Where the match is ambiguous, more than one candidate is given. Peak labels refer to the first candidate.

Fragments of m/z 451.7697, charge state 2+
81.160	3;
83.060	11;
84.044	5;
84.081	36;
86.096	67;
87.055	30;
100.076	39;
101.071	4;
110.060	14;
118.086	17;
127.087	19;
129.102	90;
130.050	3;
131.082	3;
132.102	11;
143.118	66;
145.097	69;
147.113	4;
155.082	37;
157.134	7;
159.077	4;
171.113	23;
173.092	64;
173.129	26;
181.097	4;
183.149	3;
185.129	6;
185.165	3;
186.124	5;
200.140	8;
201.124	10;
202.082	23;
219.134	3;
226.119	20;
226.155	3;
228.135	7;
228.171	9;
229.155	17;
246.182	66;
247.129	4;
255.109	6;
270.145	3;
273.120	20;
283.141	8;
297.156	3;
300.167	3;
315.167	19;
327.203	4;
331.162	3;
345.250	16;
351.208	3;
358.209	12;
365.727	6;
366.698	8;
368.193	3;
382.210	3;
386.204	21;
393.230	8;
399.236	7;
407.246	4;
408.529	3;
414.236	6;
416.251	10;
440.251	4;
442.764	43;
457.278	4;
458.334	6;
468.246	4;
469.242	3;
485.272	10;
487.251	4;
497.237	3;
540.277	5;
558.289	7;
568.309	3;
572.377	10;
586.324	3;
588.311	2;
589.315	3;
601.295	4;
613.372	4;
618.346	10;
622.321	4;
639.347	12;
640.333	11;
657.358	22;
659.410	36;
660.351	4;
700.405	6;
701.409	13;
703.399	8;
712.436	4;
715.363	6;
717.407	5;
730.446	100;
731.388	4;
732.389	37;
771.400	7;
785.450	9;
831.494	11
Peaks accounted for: 118.086 y1 +V | 246.182 y2 +K | 345.250 y3 +V | 458.334 y4 +L | 572.377 y5 +N | 659.410 y6 +S | 730.446 y7 +A | 365.727 y7++ | 831.494 y8 +T | 416.251 y8++ | 173.092 b2 +AT | 331.162 b4 +AS | 558.289 b6 +NL | 657.358 b7 +V | 785.450 b8 +K | 393.230 b8++ | 100.076 y1-H2O | 228.171 y2-H2O | 229.155 y2-NH3 | 712.436 y7-H2O | 407.246 y8-H2O++ | 155.082 b2-H2O | 226.119 b3-H2O | 540.277 b6-H2O | 639.347 b7-H2O | 640.333 b7-NH3 | 145.097 a2 | 442.764 parent-H2O++ | 131.082 internal AS-CO | 159.077 internal AS | 200.140 internal NL-CO | 202.082 internal SN | 228.135 internal NL | 255.109 internal ASN-H2O | 273.120 internal ASN | 297.156 internal SNL-H2O | 315.167 internal SNL | 327.203 internal NLV | 386.204 internal ASNL | 414.236 internal SNLV | 84.081 K-NH3 immonium | 86.096 L/I immonium | 87.055 N immonium
Proposed peptide: ATASNLVKV - probable, 90%; ATASINVKV - unlikely, 10%
More than one sequence is compatible with the scan.
Calculated mass: 901.5233 Da
Error: +1.7 ppm
Backbone bonds with an ion: 8 of 8
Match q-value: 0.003
Observed mass: 901.525 Da

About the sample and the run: The origin of the sample is Homo sapiens. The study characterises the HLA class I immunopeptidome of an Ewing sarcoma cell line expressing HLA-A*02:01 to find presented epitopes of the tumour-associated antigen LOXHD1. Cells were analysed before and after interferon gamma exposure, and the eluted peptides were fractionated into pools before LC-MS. Recorded for this sample: run type: fraction series; strain: SK-N-MC expressing HLA-A*02:01; material: cells; health: Ewing sarcoma; treatment: interferon gamma; dose: 100 IU/mL; time: 24 h; extract: HLA class I peptides (bb7.2 immunoprecipitation); fraction: 4. These peptides were analyzed without prior protease digestion. Fragmentation by HCD; spectra measured on Orbitrap Fusion.